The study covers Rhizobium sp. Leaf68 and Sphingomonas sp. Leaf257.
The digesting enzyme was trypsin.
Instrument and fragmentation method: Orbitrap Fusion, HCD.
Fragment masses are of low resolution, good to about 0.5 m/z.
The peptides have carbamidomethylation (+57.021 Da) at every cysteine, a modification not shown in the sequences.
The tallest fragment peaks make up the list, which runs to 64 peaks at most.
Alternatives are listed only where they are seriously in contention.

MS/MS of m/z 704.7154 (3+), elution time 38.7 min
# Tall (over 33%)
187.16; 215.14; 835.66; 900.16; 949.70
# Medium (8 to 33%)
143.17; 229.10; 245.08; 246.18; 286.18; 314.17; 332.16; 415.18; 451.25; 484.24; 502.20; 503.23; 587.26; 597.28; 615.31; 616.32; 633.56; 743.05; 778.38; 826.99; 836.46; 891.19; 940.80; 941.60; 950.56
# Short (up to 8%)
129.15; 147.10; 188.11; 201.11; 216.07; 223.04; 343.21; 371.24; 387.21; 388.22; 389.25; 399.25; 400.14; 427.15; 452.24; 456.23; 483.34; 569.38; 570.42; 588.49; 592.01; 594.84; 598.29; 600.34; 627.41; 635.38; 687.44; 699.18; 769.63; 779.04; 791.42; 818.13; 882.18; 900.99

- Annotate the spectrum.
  [(129.15, "y1-H2O"), (147.10, "y1"), (187.16, "a2"), (215.14, "b2"), (229.10, "y2-NH3"), (286.18, "a3"), (314.17, "b3"), (371.24, "y4-NH3"), (388.22, "y4"), (415.18, "a4"), (587.26, "b11++"), (592.01, "y11++"), (633.56, "y18+++"), (635.38, "y12++"), (743.05, "y14++"), (778.38, "y15++"), (835.66, "y16++"), (891.19, "y17-H2O++"), (900.16, "y17++"), (949.70, "y18++")]

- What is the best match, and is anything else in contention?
  TIVENASQSKDHTTLVAAVK, confident

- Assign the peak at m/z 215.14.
  The annotation at m/z 215.14 is b2, which stands for the first 2 residues (TI), charge 1+.

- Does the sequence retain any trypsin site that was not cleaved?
  The count is 1, after K10.

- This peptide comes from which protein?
  Fasciclin (NS319_13905, A0A147HUD8, Sphingomonas sanguinis), residues 39 to 58; the same sequence is also encoded elsewhere (other genes: 1).

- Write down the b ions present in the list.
  b2, b3 and b11.